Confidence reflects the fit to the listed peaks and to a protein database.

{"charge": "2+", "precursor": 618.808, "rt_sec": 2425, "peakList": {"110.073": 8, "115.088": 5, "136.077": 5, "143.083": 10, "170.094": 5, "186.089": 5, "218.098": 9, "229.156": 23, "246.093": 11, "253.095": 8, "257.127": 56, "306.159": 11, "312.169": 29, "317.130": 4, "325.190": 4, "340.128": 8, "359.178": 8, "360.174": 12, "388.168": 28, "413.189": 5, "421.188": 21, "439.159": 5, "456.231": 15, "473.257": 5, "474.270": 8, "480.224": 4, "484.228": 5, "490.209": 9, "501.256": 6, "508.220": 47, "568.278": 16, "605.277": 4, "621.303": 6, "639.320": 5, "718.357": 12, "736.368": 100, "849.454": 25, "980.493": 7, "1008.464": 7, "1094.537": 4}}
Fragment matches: [(229.156, "y2 +PL"), (568.278, "y5 +HDS"), (639.320, "y6 +A"), (736.368, "y7 +P"), (849.454, "y8 +I"), (980.493, "y9 +M"), (1094.537, "y10 +N"), (143.083, "b2 +AA"), (257.127, "b3 +N"), (388.168, "b4 +M"), (501.256, "b5 +I"), (1008.464, "b10"), (621.303, "y6-H2O"), (718.357, "y7-H2O"), (484.228, "b5-NH3"), (115.088, "a2"), (360.174, "a4"), (473.257, "a5"), (186.089, "AN internal"), (218.098, "NM-CO internal"), (246.093, "NM internal"), (253.095, "HD internal"), (306.159, "PAH internal"), (317.130, "ANM internal"), (340.128, "HDS internal"), (359.178, "NMI internal"), (421.188, "PAHD internal"), (456.231, "NMIP internal"), (508.220, "PAHDS internal"), (605.277, "PAHDSP internal"), (110.073, "immonium H")]
Proposed sequence: AANMIPAHDSPL (0.99)
Molecular formula: C53H85N15O17S
Backbone bonds with an ion: 7 of 11
From protein: WD repeat domain phosphoinositide-interacting protein 2 (WIPI2, Q9Y4P8)
Species: Homo sapiens
Measured neutral mass: 1235.601 Da
Order not fixed by the main ion series: H8-S10, P11-L12

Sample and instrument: The sample comes from Homo sapiens. Fragmentation: HCD.